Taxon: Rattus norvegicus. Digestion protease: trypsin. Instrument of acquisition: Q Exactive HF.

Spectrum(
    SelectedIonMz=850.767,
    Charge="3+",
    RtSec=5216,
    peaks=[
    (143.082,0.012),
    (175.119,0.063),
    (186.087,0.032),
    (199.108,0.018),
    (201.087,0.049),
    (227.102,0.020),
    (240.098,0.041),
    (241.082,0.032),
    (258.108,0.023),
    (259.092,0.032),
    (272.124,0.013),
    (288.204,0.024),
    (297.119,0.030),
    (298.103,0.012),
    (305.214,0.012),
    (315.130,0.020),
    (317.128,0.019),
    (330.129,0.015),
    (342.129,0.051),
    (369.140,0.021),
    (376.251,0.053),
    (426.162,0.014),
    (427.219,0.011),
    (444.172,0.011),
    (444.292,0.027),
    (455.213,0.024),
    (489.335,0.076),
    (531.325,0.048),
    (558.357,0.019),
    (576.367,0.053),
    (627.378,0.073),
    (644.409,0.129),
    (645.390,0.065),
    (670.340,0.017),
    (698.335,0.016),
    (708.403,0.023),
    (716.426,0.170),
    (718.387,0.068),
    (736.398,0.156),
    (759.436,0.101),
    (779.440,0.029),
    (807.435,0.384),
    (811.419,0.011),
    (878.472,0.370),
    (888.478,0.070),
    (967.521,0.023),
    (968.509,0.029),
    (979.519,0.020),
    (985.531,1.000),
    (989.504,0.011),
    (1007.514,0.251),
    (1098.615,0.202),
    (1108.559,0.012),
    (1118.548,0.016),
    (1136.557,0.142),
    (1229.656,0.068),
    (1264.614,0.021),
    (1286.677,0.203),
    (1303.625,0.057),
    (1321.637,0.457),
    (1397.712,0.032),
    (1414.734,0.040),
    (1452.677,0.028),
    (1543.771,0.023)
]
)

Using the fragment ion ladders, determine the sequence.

The precursor appears at m/z 850.767 with charge 3+; its neutral mass is 2549.279 Da.

y ions, from the C-terminus, starting at water plus a proton (19.018):
y1 175.119: +156.101 = R
y2 288.204: +113.085 = L/I
y 444.292: +156.088 = a gap that fits R, or G + V (order open)
y 531.325: +87.033 = S
y 644.409: +113.084 = L/I
y 759.436: +115.027 = D
y 888.478: +129.042 = E
y 985.531: +97.053 = P
y 1098.615: +113.084 = L/I
y 1229.656: +131.041 = M
y 1286.677: +57.021 = G
y 1414.734: +128.057 = Q
y 1543.771: +129.037 = E
Last y ion to whole peptide (MH+): 1006.52 = an open gap

The b series goes from the N-terminus, and its starting value is a proton (1.007):
b1 376.251: +375.244 = A with the terminal +304.21
b2 489.335: +113.084 = L/I
b3 576.367: +87.032 = S
b4 736.398: +160.031 = C(+57.02)
b5 807.435: +71.037 = A
b6 878.472: +71.037 = A
b7 1007.514: +129.042 = E
b8 1136.557: +129.043 = E
b9 1264.614: +128.057 = Q
b10 1321.637: +57.023 = G
b11 1452.677: +131.040 = M

That gives [TMTpro]-ALSC[Carbamidomethyl]AAEEQGMLPEDLS(156.088 Da)LR; these steps do not settle the rest. Each L may be isoleucine.

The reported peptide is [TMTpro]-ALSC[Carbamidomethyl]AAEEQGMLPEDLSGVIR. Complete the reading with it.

- GV: calculated 156.090, observed 156.088
Total: 2549.279 Da calculated, 2549.279 Da from the precursor.

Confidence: 99%
Fragment annotation: y1 = 175.12; y2 = 288.20; y4 = 444.29; y5 = 531.33; y6 = 644.41; y7 = 759.44; y8 = 888.48; y9 = 985.53; y10 = 1098.62; y11 = 1229.66; y12 = 1286.68; y13 = 1414.73; y14 = 1543.77; b1 = 376.25; b2 = 489.34; b3 = 576.37; b4 = 736.40; b5 = 807.44; b6 = 878.47; b7 = 1007.51; b8 = 1136.56; b9 = 1264.61; b10 = 1321.64; b11 = 1452.68; y6-NH3 = 627.38; y9-H2O = 967.52; y9-NH3 = 968.51; y13-NH3 = 1397.71; b3-H2O = 558.36; b4-H2O = 718.39; b7-H2O = 989.50; b8-H2O = 1118.55; b10-H2O = 1303.63; a4 = 708.40; a5 = 779.44; a7 = 979.52; a8 = 1108.56; int. AA = 143.08; int. QG = 186.09; int. PE-CO = 199.11; int. AE = 201.09; int. PE = 227.10; int. EQ-H2O = 240.10; int. EE-H2O = 241.08; int. EQ = 258.11; int. EE = 259.09; int. AAE = 272.12; int. EQG-H2O = 297.12; int. EQG = 315.13; int. QGM = 317.13; int. AEE = 330.13; int. PED = 342.13; int. EEQG = 444.17; int. LPED = 455.21; tag ion = 305.21